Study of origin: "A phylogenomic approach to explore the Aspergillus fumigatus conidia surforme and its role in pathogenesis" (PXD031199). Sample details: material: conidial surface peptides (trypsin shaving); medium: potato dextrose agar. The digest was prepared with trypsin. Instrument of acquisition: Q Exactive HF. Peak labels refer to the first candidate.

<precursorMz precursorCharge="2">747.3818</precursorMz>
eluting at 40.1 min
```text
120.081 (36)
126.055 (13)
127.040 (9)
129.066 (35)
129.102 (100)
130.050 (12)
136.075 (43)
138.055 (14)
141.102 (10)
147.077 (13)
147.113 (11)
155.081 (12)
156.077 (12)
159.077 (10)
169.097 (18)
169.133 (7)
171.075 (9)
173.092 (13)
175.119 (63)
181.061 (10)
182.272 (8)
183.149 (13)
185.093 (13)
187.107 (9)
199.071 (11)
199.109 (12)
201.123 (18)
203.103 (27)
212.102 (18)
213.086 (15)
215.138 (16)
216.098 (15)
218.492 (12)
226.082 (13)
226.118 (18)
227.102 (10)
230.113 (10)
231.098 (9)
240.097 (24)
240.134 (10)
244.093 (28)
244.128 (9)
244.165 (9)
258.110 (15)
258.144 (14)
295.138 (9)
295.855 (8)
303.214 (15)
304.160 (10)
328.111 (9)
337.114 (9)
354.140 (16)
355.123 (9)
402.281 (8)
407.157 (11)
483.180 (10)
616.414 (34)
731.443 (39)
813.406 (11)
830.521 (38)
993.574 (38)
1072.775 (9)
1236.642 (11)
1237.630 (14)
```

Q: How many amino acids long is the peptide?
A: 12 amino acid residues.

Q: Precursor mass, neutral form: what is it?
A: In daltons, 1492.749, from (m/z − 1.00728) × 2.

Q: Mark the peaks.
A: 175.119 y1, 303.214 y2, 402.281 y3, 616.414 y5, 731.443 y6, 830.521 y7, 993.574 y8, 258.110 b2, 240.097 b2-H2O, 354.140 b3-H2O, 355.123 b3-NH3, 483.180 b4-H2O, 230.113 a2, 407.157 int. NEY, 136.075 imm(Y)

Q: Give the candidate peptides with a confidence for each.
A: EQNEYVDTIVKR - confident, 99%